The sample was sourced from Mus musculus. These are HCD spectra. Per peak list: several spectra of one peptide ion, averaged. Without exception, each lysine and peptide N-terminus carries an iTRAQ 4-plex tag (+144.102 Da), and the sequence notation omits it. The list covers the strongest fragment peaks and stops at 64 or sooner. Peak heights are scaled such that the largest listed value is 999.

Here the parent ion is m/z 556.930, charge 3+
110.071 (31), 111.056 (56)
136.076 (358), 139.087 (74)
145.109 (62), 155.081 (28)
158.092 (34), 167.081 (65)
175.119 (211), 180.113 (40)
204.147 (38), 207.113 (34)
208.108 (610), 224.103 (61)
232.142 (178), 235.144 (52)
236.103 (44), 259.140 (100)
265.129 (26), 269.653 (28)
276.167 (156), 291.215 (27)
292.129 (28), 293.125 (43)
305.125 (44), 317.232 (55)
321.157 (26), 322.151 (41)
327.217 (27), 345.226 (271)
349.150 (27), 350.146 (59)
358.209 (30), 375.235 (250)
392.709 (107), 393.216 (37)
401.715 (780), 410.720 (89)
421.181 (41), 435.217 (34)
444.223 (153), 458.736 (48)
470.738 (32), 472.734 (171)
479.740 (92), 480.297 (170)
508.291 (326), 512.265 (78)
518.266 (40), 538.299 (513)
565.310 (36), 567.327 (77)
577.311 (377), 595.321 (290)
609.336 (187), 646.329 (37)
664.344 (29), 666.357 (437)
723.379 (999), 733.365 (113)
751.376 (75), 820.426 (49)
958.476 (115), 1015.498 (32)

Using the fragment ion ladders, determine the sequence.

The neutral mass is 1667.768 Da for the 3+ precursor at m/z 556.930.

y ladder from the C-terminus, baseline water + proton = 19.018:
y1 175.119: +156.101 = R
y2 276.167: +101.048 = T
y3 375.235: +99.068 = V
y4 538.299: +163.064 = Y
y5 609.336: +71.037 = A
y6 666.357: +57.021 = G
y7 723.379: +57.022 = G
y8 820.426: +97.047 = P
End of the y ladder to MH+: 848.35 = an unresolved gap

b ladder, starting at 1.007 for a proton, read from the N-terminus:
b1 232.142: +231.135 = S with the terminal +144.10
b2 345.226: +113.084 = L/I
b3 508.291: +163.065 = Y
b4 595.321: +87.030 = S

Between the cleavages of b 595.321 and y 820.426, by the precursor mass: 254.04 = an unresolved gap

That gives SLYS[gap 254.04]PGGAYVTR; these steps do not settle the rest. Mass does not tell L from I, so L stands for either.

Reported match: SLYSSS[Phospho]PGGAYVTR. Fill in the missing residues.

SS[Phospho] accounts for the 254.04 gap (calc. 254.030).
Its calculated mass is 1667.768 Da, and the precursor gives 1667.768.

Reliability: 0.85
Competing matches: SLYSS[Phospho]SPGGAYVTR | 0.10
Peak identities for the leading candidate: immonium Y at 136.08, cleaved tag at 145.11, internal PG at 155.08, y1-NH3 at 158.09, y1 at 175.12, a1 at 204.15, b1 at 232.14, y2-NH3 at 259.14, y4++ at 269.65, y2 at 276.17, internal GAY at 292.13, a2 at 317.23, b2-H2O at 327.22, b2 at 345.23, internal GGAY at 349.15, y3-NH3 at 358.21, y3 at 375.24, y8-H2O++ at 401.72, y8++ at 410.72, internal AYVT at 435.22, a3 at 480.30, b3 at 508.29, y4 at 538.30, a4 at 567.33, b4-H2O at 577.31, b4 at 595.32, y5 at 609.34, b5-H2O at 664.34, y6 at 666.36, y7 at 723.38, b6-H3PO4 at 751.38, y8 at 820.43